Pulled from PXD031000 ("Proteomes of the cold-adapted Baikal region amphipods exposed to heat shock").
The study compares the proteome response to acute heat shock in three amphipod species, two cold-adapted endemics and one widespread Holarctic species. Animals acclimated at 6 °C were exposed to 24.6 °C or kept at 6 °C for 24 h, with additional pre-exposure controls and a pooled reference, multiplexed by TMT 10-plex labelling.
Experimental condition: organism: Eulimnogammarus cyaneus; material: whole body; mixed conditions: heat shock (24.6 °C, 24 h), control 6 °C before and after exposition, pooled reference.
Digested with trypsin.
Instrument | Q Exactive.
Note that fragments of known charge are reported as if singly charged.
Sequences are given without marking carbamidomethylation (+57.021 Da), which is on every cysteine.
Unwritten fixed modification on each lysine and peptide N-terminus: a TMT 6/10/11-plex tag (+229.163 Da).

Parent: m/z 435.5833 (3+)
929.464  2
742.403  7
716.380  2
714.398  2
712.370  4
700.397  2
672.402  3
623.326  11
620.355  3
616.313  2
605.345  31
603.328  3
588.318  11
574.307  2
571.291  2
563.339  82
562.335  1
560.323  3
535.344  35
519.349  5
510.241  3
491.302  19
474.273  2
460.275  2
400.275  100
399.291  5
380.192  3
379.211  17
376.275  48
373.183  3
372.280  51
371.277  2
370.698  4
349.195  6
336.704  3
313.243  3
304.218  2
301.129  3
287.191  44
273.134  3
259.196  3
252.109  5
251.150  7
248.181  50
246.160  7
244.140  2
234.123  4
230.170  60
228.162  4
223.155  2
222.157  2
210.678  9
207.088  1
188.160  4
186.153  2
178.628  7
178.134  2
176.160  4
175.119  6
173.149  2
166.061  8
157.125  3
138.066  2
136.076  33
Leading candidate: GIYHNDK
Match confidence: 99%
Mods: only the fixed ones | Theoretical neutral mass: 1303.7290 Da | Precursor mass error: -0.7 ppm | Matched intensity: 71% | Backbone bonds with an ion: 6 of 6 | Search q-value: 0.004 | Residues whose order the peaks leave open: none
Fragment matches: immonium Y = 136.076, whole tag = 230.170, internal HN = 252.109, a1 = 259.196, internal YH-CO = 273.134, b1 = 287.191, internal YH = 301.129, a2 = 372.280, y1 = 376.275, b2 = 400.275, y2-NH3 = 474.273, y2 = 491.302, a3 = 535.344, b3 = 563.339, y3-NH3 = 588.318, y3 = 605.345, a4 = 672.402, b4 = 700.397, y4 = 742.403, b6 = 929.464